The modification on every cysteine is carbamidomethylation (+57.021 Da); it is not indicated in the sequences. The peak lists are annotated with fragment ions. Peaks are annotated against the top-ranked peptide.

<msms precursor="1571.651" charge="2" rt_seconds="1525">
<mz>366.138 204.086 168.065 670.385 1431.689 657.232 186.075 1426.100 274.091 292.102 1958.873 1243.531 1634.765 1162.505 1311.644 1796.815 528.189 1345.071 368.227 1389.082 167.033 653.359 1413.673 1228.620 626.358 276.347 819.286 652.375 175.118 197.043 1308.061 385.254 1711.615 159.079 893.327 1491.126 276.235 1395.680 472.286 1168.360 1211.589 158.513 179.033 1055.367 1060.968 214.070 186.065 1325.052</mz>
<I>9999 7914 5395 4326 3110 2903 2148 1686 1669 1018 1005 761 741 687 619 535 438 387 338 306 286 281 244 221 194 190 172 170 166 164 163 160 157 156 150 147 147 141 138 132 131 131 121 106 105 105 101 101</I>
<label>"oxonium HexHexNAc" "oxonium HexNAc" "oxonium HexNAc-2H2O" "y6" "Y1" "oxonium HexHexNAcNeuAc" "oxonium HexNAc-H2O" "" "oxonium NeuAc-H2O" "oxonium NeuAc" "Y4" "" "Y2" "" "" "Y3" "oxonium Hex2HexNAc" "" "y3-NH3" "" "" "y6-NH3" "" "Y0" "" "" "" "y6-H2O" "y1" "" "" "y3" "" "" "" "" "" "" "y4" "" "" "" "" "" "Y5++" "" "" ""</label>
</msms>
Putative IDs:
1. EN(HexNAc4Hex5NeuAc1)ISDPTSPLR (confidence 0.90)
Molecular formula: C124H204N20O73; Explained intensity: 85%; Cleavages seen: 4 of 10; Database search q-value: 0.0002; Measured neutral mass: 3141.287 Da; Order taken from the database: E1-D5, P6-T7, P9-L10

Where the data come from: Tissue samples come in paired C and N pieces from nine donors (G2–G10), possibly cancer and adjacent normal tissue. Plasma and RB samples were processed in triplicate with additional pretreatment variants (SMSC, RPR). Proteins digested either in solution (ISD) or by protein aggregation capture (PAC); optional plasma pretreatments coded SMSC and RPR; LC-MS/MS proteomics. Digestion enzyme: trypsin. Tandem mass spectra were obtained by HCD.